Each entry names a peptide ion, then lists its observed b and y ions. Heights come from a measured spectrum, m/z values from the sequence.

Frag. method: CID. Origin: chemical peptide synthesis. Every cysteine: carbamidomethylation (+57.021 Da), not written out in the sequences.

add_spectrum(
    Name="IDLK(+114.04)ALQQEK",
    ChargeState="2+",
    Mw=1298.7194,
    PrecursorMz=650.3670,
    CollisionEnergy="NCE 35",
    ms2={
    229.118: (0.030, "b2"),
    276.155: (0.050, "y2"),
    342.202: (0.040, "b3"),
    358.701: (0.020, "y6(2+)"),
    404.214: (0.140, "y3"),
    479.769: (0.190, "y7(2+)"),
    532.273: (0.270, "y4"),
    536.311: (1.000, "y8(2+)"),
    577.314: (0.010, "b9(2+)"),
    584.340: (0.350, "b4"),
    593.825: (0.390, "y9(2+)"),
    645.357: (0.030, "y5"),
    655.377: (0.030, "b5"),
    716.394: (0.870, "y6"),
    768.461: (0.230, "b6"),
    896.520: (0.170, "b7"),
    958.532: (0.200, "y7"),
    1024.579: (0.070, "b8"),
    1071.616: (0.040, "y8"),
    1153.621: (0.110, "b9"),
    1186.643: (0.010, "y9")
}
)

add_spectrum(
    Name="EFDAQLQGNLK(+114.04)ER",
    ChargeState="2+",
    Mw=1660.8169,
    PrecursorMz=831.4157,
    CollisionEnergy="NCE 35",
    ms2={
    304.162: (0.130, "y2"),
    392.145: (0.050, "b3"),
    463.182: (0.050, "b4"),
    479.757: (0.020, "y7(2+)"),
    536.299: (0.040, "y8(2+)"),
    546.299: (0.430, "y3"),
    591.241: (0.200, "b5"),
    600.328: (0.080, "y9(2+)"),
    635.847: (0.330, "y10(2+)"),
    659.383: (0.280, "y4"),
    693.360: (0.200, "y11(2+)"),
    704.325: (0.260, "b6"),
    744.360: (0.020, "b12(2+)"),
    766.894: (0.110, "y12(2+)"),
    773.426: (0.220, "y5"),
    889.405: (0.040, "b8"),
    958.506: (1.000, "y7"),
    1003.448: (0.040, "b9"),
    1071.591: (0.810, "y8"),
    1116.532: (0.110, "b10"),
    1199.649: (0.220, "y9"),
    1270.686: (0.040, "y10"),
    1358.670: (0.130, "b11"),
    1385.713: (0.020, "y11"),
    1487.713: (0.080, "b12")
}
)

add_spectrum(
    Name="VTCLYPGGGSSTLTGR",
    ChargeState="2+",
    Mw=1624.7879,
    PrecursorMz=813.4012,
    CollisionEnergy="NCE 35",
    ms2={
    333.188: (0.010, "y3"),
    361.154: (0.020, "b3"),
    446.272: (0.020, "y4"),
    474.238: (0.040, "b4"),
    634.352: (0.010, "y6"),
    637.301: (0.290, "b5"),
    713.343: (0.070, "y14(2+)"),
    763.867: (0.020, "y15(2+)"),
    778.405: (0.020, "y8"),
    791.376: (0.010, "b7"),
    835.427: (0.020, "y9"),
    848.397: (0.010, "b8"),
    892.448: (0.020, "y10"),
    989.501: (1.000, "y11"),
    992.451: (0.010, "b10"),
    1152.564: (0.150, "y12"),
    1265.648: (0.020, "y13"),
    1293.614: (0.020, "b13")
}
)

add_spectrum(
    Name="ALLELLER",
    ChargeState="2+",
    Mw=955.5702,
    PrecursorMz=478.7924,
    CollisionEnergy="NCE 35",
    ms2={
    175.119: (0.080, "y1"),
    185.128: (0.350, "b2"),
    298.213: (0.200, "b3"),
    304.162: (0.300, "y2"),
    330.190: (0.020, "y5(2+)"),
    386.732: (0.570, "y6(2+)"),
    417.246: (0.400, "y3"),
    427.255: (0.200, "b4"),
    443.274: (0.070, "y7(2+)"),
    530.330: (0.350, "y4"),
    540.339: (0.220, "b5"),
    653.423: (0.200, "b6"),
    659.372: (0.580, "y5"),
    772.456: (1.000, "y6"),
    782.466: (0.090, "b7")
}
)

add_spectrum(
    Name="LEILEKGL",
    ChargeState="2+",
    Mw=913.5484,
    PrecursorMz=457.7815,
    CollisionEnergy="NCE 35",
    ms2={
    189.123: (0.040, "y2"),
    243.134: (0.690, "b2"),
    317.218: (0.060, "y3"),
    336.718: (0.040, "y6(2+)"),
    356.218: (0.200, "b3"),
    392.234: (0.060, "b7(2+)"),
    401.239: (0.040, "y7(2+)"),
    446.261: (0.170, "y4"),
    469.302: (0.040, "b4"),
    559.345: (0.360, "y5"),
    598.345: (0.040, "b5"),
    672.429: (1.000, "y6"),
    726.440: (0.050, "b6"),
    783.461: (0.050, "b7"),
    801.472: (0.040, "y7")
}
)

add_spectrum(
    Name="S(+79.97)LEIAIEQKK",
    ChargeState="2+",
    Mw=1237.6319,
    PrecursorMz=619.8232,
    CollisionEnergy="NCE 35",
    ms2={
    275.208: (0.050, "y2"),
    281.090: (0.210, "b2"),
    358.719: (0.010, "y6(2+)"),
    403.266: (0.300, "y3"),
    410.132: (0.700, "b3"),
    415.261: (0.190, "y7(2+)"),
    479.782: (0.460, "y8(2+)"),
    523.216: (0.150, "b4"),
    532.309: (0.640, "y4"),
    536.324: (0.900, "y9(2+)"),
    546.770: (0.010, "b9(2+)"),
    594.253: (0.150, "b5"),
    645.393: (0.410, "y5"),
    707.338: (0.080, "b6"),
    716.430: (1.000, "y6"),
    829.514: (0.910, "y7"),
    836.380: (0.030, "b7"),
    958.557: (0.140, "y8"),
    964.439: (0.030, "b8"),
    1092.534: (0.030, "b9")
}
)

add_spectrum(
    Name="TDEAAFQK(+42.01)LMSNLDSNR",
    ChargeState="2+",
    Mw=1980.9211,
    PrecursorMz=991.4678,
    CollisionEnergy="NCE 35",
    ms2={
    289.162: (0.030, "y2"),
    346.124: (0.020, "b3"),
    376.194: (0.200, "y3"),
    417.162: (0.070, "b4"),
    467.219: (0.010, "b8(2+)"),
    488.199: (0.060, "b5"),
    491.221: (0.280, "y4"),
    525.256: (0.010, "y9(2+)"),
    589.282: (0.020, "b10(2+)"),
    604.305: (0.220, "y5"),
    610.309: (0.010, "y10(2+)"),
    632.798: (0.010, "b11(2+)"),
    635.267: (0.110, "b6"),
    674.338: (0.020, "y11(2+)"),
    689.819: (0.020, "b12(2+)"),
    718.348: (0.400, "y6"),
    746.361: (0.050, "b13(2+)"),
    747.872: (0.060, "y12(2+)"),
    763.326: (0.090, "b7"),
    783.391: (0.070, "y13(2+)"),
    803.875: (0.040, "b14(2+)"),
    805.380: (1.000, "y7"),
    818.909: (0.060, "y14(2+)"),
    847.391: (0.040, "b15(2+)"),
    883.431: (0.200, "y15(2+)"),
    904.412: (0.010, "b16(2+)"),
    933.431: (0.290, "b8"),
    936.420: (0.740, "y8"),
    940.944: (0.010, "y16(2+)"),
    1046.515: (0.300, "b9"),
    1049.504: (0.490, "y9"),
    1177.556: (0.460, "b10"),
    1219.610: (0.300, "y10"),
    1264.588: (0.170, "b11"),
    1347.669: (0.230, "y11"),
    1378.631: (0.090, "b12"),
    1491.715: (0.210, "b13"),
    1494.737: (0.270, "y12"),
    1565.774: (0.060, "y13"),
    1606.742: (0.150, "b14"),
    1693.774: (0.030, "b15"),
    1807.817: (0.050, "b16")
}
)